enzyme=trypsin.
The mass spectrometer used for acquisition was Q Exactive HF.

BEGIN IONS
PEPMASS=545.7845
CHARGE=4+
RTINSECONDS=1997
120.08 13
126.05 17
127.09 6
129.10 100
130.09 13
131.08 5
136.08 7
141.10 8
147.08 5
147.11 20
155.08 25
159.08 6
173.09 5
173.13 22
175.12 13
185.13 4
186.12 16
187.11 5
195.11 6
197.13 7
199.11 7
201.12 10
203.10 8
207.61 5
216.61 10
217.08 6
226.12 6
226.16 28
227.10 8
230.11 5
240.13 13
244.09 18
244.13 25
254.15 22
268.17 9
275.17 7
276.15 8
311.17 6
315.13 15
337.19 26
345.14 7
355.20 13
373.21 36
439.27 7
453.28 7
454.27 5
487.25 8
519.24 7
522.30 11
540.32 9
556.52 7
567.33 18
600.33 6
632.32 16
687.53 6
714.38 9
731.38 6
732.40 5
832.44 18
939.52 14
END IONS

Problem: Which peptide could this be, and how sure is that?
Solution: GKPGVTVTQDEEPKNLNPEK
Confidence: confident
Close rivals: none in contention

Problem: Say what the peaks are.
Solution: 129.10 (y1-18) | 130.09 (y1-17) | 147.11 (y1) | 186.12 (b2) | 187.11 (y3^2+) | 244.13 (y4^2+) | 254.15 (int PGV) | 276.15 (y2) | 345.14 (int TQD) | 355.20 (y3-18) | 373.21 (y3) | 439.27 (b5) | 453.28 (int PKNL) | 454.27 (int PGVTV) | 487.25 (y4) | 522.30 (b6-18) | 540.32 (b6) | 567.33 (int PKNLN) | 600.33 (y5) | 714.38 (y6) | 939.52 (y8)

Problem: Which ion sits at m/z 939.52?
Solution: For m/z 939.52, the assignment is y8: the last 8 residues (PKNLNPEK), charge 1+.

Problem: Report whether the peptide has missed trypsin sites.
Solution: 1 missed, following K14.

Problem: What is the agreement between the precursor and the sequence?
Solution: Computed m/z 545.7853, giving -1.5 ppm error.

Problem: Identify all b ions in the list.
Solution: b2, b5 and b6.